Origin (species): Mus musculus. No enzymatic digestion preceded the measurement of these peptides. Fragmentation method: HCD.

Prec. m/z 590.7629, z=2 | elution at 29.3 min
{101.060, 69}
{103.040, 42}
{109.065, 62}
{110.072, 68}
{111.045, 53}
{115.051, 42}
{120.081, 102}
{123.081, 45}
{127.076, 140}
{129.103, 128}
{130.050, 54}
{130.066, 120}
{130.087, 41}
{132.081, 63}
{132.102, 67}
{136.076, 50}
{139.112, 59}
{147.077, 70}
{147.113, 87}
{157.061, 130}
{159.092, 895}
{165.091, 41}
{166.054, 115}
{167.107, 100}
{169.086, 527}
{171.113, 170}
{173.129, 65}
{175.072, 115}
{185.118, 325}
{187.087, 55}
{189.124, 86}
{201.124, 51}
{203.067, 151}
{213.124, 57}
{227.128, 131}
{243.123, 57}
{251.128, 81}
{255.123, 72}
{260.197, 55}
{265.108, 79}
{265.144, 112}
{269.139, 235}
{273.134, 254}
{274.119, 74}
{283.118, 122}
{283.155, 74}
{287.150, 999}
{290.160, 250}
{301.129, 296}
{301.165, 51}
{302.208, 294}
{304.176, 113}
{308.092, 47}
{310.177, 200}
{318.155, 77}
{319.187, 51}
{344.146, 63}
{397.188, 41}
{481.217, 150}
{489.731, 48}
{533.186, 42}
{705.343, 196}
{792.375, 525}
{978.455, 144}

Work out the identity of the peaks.
129.10: y1-H2O
130.09: y1-NH3
147.11: y1
159.09: Imm-W
175.07: a2
203.07: b2
260.20: y2
287.15: y5-NH3++
481.22: y8-NH3++
489.73: y8++
705.34: y6
792.38: y7
978.46: y8

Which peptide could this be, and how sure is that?
SDWSDSDQIK
P(correct): 0.99

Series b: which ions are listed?
b2.